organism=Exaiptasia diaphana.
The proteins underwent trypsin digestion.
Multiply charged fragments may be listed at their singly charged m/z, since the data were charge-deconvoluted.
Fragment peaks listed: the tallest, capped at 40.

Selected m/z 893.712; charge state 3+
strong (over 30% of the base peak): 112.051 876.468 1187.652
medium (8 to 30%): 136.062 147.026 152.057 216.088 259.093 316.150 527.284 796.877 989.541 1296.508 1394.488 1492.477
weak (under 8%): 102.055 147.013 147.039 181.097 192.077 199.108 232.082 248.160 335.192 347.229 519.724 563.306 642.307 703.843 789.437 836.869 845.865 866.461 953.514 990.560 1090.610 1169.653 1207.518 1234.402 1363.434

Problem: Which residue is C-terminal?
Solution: K, lysine.

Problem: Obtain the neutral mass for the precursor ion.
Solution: It is 2678.114 Da, since (m/z − 1.00728) × 3 gives that value.

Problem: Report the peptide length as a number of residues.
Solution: Residue count: 23.

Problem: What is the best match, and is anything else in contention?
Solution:
  [Acetyl]-ADKAVDS[Phospho]S[Phospho]EEEEPTISEDVVVTK: confident, 98%

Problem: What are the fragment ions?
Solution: 102.055 (imm(E)) | 181.097 (internal PT-H2O) | 199.108 (internal PT) | 248.160 (y2+) | 259.093 (internal EE) | 347.229 (y3+) | 527.284 (b5+) | 642.307 (b6+) | 789.437 (y7+) | 876.468 (y8+) | 989.541 (y9+) | 1090.610 (y10+) | 1169.653 (y11-H2O+) | 1187.652 (y11+) | 1234.402 (b10+) | 1363.434 (b11+) | 1394.488 (b12-H3PO4+) | 1492.477 (b12+)

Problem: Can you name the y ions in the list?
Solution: y2, y3, y7, y8, y9, y10 and y11.

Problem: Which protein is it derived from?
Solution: Peptidase M24 domain-containing protein (A0A913WWG4), residues 2 to 24.

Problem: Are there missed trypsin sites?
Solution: Cleavage did not occur after K3; the total is 1.